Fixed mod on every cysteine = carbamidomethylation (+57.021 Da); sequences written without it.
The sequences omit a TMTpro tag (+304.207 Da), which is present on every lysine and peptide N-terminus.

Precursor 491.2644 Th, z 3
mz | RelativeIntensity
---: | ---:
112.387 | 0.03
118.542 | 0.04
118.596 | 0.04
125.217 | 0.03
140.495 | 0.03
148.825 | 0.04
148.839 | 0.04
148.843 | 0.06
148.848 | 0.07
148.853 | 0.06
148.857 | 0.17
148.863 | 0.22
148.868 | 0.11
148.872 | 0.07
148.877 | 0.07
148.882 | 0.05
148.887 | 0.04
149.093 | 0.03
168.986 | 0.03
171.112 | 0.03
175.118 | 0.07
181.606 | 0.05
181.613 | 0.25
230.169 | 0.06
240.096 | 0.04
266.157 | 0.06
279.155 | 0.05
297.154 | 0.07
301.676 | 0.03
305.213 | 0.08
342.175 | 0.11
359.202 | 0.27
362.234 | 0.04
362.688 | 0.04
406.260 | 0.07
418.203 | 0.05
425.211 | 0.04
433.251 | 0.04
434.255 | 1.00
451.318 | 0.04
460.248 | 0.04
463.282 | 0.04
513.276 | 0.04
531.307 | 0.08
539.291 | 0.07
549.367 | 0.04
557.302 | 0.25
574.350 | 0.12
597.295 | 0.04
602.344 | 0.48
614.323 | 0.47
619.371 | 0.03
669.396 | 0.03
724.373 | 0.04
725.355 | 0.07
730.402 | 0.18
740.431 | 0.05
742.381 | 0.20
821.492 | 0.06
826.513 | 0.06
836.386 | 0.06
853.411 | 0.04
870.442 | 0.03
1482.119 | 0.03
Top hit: EPAQQGPTPSR (confident)
Modifications: only the fixed ones
Elemental formula: C56[13C]7H103N17[15N]2O21
Monoisotopic mass: 1470.7751 Da
Precursor mass error: -2.6 ppm
Matched intensity: 62%
Backbone bonds with an ion: 9 of 10
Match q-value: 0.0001
Identified fragments: 175.118: y1, 279.155: y5++, 297.154: internal PAQ, 305.213: tag ion, 342.175: y3-NH3, 359.202: y3, 362.688: y7-H2O++, 406.260: a1, 425.211: internal PAQQ, 434.255: b1, 460.248: y4, 531.307: b2, 539.291: y5-H2O, 557.302: y5, 574.350: a3, 597.295: y6-NH3, 602.344: b3, 614.323: y6, 724.373: y7-H2O, 725.355: y7-NH3, 730.402: b4, 742.381: y7, 853.411: y8-NH3, 870.442: y8

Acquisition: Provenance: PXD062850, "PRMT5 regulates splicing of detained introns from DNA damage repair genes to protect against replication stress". The sample under study is from Homo sapiens. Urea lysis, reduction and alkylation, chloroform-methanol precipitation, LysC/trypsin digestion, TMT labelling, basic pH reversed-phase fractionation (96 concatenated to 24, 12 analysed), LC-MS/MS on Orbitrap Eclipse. Sample details: material: Merkel cell carcinoma cells. Protease for the digest: trypsin. Peptides were fragmented with HCD and the spectra were recorded on Orbitrap Eclipse.